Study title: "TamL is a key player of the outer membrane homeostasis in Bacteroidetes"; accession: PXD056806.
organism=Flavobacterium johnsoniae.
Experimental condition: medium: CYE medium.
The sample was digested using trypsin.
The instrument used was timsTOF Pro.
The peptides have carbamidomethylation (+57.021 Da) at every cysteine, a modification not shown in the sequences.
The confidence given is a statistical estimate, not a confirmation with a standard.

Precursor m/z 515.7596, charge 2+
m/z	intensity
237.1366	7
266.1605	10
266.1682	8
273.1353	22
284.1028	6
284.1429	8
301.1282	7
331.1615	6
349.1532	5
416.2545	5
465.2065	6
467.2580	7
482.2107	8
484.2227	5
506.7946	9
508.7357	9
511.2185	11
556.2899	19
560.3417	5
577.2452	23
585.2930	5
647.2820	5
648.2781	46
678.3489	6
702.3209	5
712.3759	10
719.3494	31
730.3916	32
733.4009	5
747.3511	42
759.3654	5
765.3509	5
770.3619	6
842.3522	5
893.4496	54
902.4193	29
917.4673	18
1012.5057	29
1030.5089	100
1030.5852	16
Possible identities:
1) HYFEAVHK (prob. 0.99)
Modified residues: none; Calculated monoisotopic mass: 1029.5032 Da; Intensity explained: 61%; Bonds covered: 5 of 7; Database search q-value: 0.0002; Observed mass: 1029.505 Da; Residues the ladder does not order: F3-E4, H7-K8
Matched peaks:
m/z 730.3916: y6
m/z 893.4496: y7
m/z 301.1282: b2
m/z 577.2452: b4
m/z 648.2781: b5
m/z 747.3511: b6
m/z 266.1605: y2-H2O
m/z 712.3759: y6-H2O
m/z 273.1353: a2
m/z 719.3494: a6
m/z 1030.5089: prec
m/z 511.2185: internal YFEA